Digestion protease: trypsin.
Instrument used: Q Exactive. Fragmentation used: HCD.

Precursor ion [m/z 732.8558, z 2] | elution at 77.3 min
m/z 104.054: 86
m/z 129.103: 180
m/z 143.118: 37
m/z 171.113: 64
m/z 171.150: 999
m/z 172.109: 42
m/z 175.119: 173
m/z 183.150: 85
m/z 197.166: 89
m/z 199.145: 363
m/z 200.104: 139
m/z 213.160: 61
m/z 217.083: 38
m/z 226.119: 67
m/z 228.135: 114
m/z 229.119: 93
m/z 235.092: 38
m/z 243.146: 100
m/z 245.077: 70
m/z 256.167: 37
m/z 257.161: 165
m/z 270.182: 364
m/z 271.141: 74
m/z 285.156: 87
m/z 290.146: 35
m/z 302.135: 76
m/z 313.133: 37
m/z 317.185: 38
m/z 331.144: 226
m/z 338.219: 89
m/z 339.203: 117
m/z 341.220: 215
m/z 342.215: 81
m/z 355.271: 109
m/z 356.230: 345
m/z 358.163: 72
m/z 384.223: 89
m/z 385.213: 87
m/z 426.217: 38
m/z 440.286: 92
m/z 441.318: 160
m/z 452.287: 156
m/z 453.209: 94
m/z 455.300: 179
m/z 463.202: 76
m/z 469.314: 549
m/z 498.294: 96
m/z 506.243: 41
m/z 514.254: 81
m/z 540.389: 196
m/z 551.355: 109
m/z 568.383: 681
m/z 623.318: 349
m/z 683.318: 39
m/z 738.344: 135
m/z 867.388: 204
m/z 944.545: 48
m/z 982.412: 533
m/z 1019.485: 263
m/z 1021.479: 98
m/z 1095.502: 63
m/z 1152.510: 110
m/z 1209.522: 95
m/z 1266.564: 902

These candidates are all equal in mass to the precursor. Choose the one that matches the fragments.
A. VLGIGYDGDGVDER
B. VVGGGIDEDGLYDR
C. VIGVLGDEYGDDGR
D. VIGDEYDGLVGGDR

The answer is VVGGGIDEDGLYDR, option B. Matched b and y ion counts: 5 for A, 13 for B, 4 for C and 7 for D.

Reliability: confident
Marked peaks:
a2	171.150
y1	175.119
b2	199.145
GGI internal	228.135
b3	256.167
VGGG internal	271.141
GGGI internal	285.156
y2	290.146
IDE internal	358.163
y3	453.209
y5	623.318
y13^2	683.318
y6	738.344
y7	867.388
y8	982.412
y9	1095.502
y10	1152.510
y12	1266.564